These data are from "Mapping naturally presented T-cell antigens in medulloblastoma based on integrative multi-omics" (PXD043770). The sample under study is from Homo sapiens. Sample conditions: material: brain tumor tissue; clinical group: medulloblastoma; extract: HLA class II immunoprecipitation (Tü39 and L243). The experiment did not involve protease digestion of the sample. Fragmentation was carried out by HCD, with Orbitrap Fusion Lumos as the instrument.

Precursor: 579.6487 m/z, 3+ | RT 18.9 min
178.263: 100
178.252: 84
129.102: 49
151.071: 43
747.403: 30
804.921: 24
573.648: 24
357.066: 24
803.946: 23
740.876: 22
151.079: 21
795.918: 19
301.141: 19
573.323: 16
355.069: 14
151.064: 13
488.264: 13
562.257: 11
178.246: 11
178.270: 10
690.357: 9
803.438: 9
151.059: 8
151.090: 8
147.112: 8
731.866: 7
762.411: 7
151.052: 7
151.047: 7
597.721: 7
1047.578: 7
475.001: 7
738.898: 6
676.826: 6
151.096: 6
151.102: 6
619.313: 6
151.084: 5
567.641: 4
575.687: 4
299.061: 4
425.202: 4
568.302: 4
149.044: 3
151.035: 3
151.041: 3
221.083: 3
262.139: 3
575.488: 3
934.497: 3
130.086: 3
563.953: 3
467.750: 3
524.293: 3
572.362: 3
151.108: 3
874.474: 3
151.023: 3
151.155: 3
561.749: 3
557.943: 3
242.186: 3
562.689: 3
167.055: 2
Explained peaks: 129.102 [b2(2+)] | 804.921 [y13(2+)] | 573.648 [precursor-18(3+)] | 740.876 [y12(2+)] | 795.918 [b13(2+)] | 488.264 [y8(2+)] | 562.257 [y4] | 690.357 [y5] | 803.438 [y6] | 147.112 [y1] | 731.866 [y12-18(2+)] | 762.411 [b6] | 1047.578 [b9] | 676.826 [y11(2+)] | 619.313 [y10(2+)] | 425.202 [y3] | 262.139 [y2] | 934.497 [b8] | 130.086 [y1-17] | 467.750 [b8(2+)] | 524.293 [b9(2+)] | 874.474 [y7]
Top candidate: KKKDFDTALKHYDK [very strong, 99%]
Calculated monoisotopic mass: 1735.9257 Da | Cleavages seen: 12 of 13 | Source protein: Stress-induced-phosphoprotein 1 (STIP1, P31948) | Residues: 237-250 | Taxon: Homo sapiens | Measured neutral mass: 1735.924 Da